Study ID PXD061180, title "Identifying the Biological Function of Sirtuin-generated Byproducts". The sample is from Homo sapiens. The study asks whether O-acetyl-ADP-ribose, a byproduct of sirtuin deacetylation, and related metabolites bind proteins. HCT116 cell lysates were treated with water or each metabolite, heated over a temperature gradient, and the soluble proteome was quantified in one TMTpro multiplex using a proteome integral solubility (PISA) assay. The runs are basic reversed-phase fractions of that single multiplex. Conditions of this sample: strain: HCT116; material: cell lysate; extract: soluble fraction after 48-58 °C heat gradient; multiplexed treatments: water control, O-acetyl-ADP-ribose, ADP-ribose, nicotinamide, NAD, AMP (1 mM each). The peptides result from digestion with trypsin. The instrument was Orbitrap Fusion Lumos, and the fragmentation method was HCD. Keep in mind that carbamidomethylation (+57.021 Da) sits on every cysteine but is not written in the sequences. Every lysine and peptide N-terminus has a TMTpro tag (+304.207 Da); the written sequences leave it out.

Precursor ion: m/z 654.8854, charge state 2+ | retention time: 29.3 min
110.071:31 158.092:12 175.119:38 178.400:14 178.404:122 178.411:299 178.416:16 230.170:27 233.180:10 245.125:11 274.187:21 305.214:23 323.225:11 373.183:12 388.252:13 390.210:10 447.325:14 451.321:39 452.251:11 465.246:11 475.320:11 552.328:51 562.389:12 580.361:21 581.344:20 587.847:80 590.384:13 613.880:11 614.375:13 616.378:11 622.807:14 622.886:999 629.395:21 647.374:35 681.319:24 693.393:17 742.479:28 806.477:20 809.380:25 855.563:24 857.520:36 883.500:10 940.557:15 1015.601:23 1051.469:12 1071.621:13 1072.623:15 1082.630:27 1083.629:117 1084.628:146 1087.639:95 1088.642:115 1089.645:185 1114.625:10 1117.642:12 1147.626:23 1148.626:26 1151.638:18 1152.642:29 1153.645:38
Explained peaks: y1 +R at 175.12; y3 +QS at 390.21; y5 +LI at 616.38; y7 +LQ at 857.52; b1 +M(ox) at 452.25; b3 +LQ at 693.39; b4 +L at 806.48; y1-NH3 at 158.09; y2-NH3 at 245.13; y3-NH3 at 373.18; b3-CH4SO at 629.40; b4-CH4SO at 742.48; b5-CH4SO at 855.56; p-CH4SO^2+ at 622.89; intact tag at 305.21
Call: M(ox)LQLIQSR (90%)
Elemental formula: C50[13C]7H102N14[15N]2O16S | Calculated monoisotopic mass: 1307.7556 Da | Protein: Endoplasmic reticulum-Golgi intermediate compartment protein 2 (ERGIC2, Q96RQ1) | Protein positions: 126-133 | Organism: Homo sapiens | Precursor neutral mass: 1307.756 Da | Order taken from the database: L2-Q3, Q6-S7